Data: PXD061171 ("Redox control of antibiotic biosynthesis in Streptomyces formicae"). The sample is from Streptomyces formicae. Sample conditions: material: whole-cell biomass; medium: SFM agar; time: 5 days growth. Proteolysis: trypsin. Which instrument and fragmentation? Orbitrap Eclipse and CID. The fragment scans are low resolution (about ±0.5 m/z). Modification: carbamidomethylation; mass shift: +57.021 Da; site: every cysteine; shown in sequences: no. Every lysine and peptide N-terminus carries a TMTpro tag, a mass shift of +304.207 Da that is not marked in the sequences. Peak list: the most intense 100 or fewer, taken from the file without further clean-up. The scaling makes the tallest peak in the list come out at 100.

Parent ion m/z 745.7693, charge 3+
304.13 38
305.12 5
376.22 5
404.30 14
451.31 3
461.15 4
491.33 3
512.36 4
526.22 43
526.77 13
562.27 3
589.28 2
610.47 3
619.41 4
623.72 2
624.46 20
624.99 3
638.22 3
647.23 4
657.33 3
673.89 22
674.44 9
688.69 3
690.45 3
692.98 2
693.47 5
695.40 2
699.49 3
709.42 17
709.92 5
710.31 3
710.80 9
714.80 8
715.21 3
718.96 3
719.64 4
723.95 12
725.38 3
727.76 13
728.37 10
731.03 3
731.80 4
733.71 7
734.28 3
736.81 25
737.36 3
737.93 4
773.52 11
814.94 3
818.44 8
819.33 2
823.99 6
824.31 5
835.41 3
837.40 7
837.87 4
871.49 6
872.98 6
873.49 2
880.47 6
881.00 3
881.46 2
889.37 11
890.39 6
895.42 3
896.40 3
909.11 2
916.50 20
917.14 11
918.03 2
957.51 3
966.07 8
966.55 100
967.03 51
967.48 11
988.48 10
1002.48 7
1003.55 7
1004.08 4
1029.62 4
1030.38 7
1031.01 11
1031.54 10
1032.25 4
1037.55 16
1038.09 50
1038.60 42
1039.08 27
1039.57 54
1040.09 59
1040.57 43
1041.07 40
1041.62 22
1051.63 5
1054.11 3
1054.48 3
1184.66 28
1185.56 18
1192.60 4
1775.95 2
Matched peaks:
304.13: y2
376.22: a1
404.30: b1
491.33: b2
526.22: b5++
562.27: b3
589.28: y5
619.41: b4
624.46: b7++
673.89: b8++
690.45: y6
709.42: b9++
773.52: b11++
818.44: y8
819.33: y8 iso1
823.99: b12++
837.40: y14++
872.98: y15++
889.37: y9
890.39: y9 iso1
909.11: b14++
916.50: y16++
966.55: b15++
988.48: y10
1031.01: b16++
1051.63: b5
1184.66: y12
1185.56: y12 iso1
Best hit: VSAGKPVVAGATLGDER
Match confidence: 0.99
Elemental formula: C85[13C]14H169N23[15N]4O30 | Calculated mass: 2234.2880 Da | Matched intensity: 37% | Bonds covered: 13 of 16 | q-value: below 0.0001 | From protein: Putative export associated protein (KY5_1895c, A0A291Q601) | Protein positions: 22-38 | Taxon: Streptomyces formicae | Measured neutral mass: 2234.286 Da | Residues whose order the peaks leave open: P6-V7, G10-A11, L13-G14